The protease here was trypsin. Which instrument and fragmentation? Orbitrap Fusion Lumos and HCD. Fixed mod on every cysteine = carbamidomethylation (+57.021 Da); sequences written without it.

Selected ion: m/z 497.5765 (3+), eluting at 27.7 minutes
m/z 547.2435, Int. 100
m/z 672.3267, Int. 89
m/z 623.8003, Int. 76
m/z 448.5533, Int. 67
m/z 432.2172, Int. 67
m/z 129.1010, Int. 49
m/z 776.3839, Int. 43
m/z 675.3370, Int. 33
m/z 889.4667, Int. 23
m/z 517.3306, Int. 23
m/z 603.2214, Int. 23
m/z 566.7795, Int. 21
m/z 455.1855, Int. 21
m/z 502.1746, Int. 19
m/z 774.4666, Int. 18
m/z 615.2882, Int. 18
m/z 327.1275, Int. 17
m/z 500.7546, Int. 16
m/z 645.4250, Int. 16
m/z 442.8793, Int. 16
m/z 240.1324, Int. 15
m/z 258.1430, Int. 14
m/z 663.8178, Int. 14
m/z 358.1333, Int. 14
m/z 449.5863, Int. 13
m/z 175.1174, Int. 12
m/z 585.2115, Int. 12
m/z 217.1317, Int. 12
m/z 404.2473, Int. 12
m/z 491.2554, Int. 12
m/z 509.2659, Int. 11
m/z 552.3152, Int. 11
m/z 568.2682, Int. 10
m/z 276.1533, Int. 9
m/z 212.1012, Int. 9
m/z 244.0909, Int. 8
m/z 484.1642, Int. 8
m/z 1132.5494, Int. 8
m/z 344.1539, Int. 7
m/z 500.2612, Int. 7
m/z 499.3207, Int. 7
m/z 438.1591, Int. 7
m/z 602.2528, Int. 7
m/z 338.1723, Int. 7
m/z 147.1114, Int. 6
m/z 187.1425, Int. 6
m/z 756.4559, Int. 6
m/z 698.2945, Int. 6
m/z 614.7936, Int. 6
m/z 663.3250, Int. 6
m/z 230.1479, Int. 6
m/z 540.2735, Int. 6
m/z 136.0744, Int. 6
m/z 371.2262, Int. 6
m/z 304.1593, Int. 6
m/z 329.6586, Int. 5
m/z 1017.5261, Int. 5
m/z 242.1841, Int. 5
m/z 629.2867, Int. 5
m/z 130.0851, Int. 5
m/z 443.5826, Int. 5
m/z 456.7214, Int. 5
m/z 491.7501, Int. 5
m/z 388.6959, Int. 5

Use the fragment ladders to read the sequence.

With a charge of 3+, the precursor at m/z 497.5765 amounts to 1489.708 Da as a neutral molecule.

Beginning at water plus a proton (19.018), read the y ions from the C-terminus:
y1 175.1174: +156.0996 = R
y2 304.1593: +129.0419 = E
y3 432.2172: +128.0579 = Q
y4 547.2435: +115.0263 = D
y5 675.3370: +128.0935 = K
y6 776.3839: +101.0469 = T
y7 889.4667: +113.0828 = L/I
y8 1017.5261: +128.0594 = Q
y9 1132.5494: +115.0233 = D
How far from the last y ion to MH+? 358.17 = a gap of unknown composition

Result: <358.17>DQLTKDQER, incomplete where a mass is shown. I and L are not distinguished.

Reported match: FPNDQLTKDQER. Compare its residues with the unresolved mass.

FPN weighs 358.164, for the gap of 358.17.
The peptide's calculated mass is 1489.716 Da.

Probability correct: 0.99
Explained peaks: {"y1": 175.12, "int. PN": 212.10, "a2": 217.13, "int. TK": 230.15, "int. DQ": 244.09, "y2": 304.16, "int. PND": 327.13, "y5-NH3++": 329.66, "y5++": 338.17, "int. NDQ": 358.13, "y6++": 388.70, "y3": 432.22, "y11+++": 448.55, "int. PNDQ": 455.19, "y8-H2O++": 500.26, "y8-NH3++": 500.75, "y8++": 509.27, "y4": 547.24, "y9++": 566.78, "int. PNDQL": 568.27, "b5": 602.25, "y10-H2O++": 614.79, "y10-NH3++": 615.29, "y10++": 623.80, "y11-H2O++": 663.33, "y11-NH3++": 663.82, "y11++": 672.33, "y5": 675.34, "y6": 776.38, "y7": 889.47, "y8": 1017.53, "y9": 1132.55}